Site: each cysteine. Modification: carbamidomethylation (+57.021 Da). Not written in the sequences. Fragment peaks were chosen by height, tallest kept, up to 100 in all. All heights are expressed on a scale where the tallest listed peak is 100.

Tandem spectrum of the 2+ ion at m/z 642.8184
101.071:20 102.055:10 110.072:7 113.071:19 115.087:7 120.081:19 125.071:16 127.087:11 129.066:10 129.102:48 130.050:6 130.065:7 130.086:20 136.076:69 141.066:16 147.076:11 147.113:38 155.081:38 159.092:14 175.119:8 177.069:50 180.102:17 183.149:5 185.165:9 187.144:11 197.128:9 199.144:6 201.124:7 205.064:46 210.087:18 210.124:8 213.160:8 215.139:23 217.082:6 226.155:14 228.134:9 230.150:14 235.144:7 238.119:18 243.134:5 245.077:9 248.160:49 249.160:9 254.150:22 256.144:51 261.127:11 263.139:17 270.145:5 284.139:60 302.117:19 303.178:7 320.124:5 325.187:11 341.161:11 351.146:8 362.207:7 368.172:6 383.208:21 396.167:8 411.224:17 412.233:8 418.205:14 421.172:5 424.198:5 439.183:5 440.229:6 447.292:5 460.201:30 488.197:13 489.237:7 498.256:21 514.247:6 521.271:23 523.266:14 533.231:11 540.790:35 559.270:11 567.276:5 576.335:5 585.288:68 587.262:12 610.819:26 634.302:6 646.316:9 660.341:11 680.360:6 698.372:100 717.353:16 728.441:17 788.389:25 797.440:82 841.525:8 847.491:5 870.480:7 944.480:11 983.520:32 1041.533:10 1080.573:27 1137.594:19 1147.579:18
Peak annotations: 147.113 = y1 +K; 248.160 = y2 +T; 411.224 = y3 +Y; 498.256 = y4 +S; 585.288 = y5 +S; 698.372 = y6 +I; 797.440 = y7 +V; 983.520 = y8 +W; 1080.573 = y9 +P; 540.790 = y9²⁺; 1137.594 = y10 +G; 205.064 = b2 +M[Oxidation]G; 302.117 = b3 +P; 488.197 = b4 +W; 587.262 = b5 +V; 129.102 = y1-H2O; 130.086 = y1-NH3; 230.150 = y2-H2O; 567.276 = y5-H2O; 284.139 = y5-H2O²⁺; 680.360 = y6-H2O; 141.066 = b2-CH4SO; 238.119 = b3-CH4SO; 424.198 = b4-CH4SO; 523.266 = b5-CH4SO; 177.069 = a2; 460.201 = a4; 559.270 = a5; 610.819 = parent-CH4SO²⁺; 634.302 = parent-NH3²⁺; 127.087 = internal GP-CO; 155.081 = internal GP; 185.165 = internal VI-CO; 201.124 = internal IS; 213.160 = internal VI; 341.161 = internal GPW; 383.208 = internal PWV; 439.183 = internal SSYT; 440.229 = internal GPWV; 136.076 = immonium Y; 159.092 = immonium W
Interpretation: M[Oxidation]GPWVISSYTK
ID confidence: 99%
Modifications: oxidation on M1; Error: +0.2 ppm; Matched intensity: 62%; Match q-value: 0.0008; Observed mass: 1283.622 Da; Cleavage: one end was not made by the enzyme; Stretches of unproven order: none

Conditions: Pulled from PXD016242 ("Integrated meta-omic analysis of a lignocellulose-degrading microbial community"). The sample: organism: SEM1b microbial consortium (Ruminiclostridium thermocellum, Coprothermobacter proteolyticus, Methanothermobacter thermautotrophicus and others); material: cells from culture; medium: spruce cellulose medium; time: 38 h. Digestion enzyme: trypsin. Tandem mass spectra were obtained on Q Exactive by means of HCD fragmentation.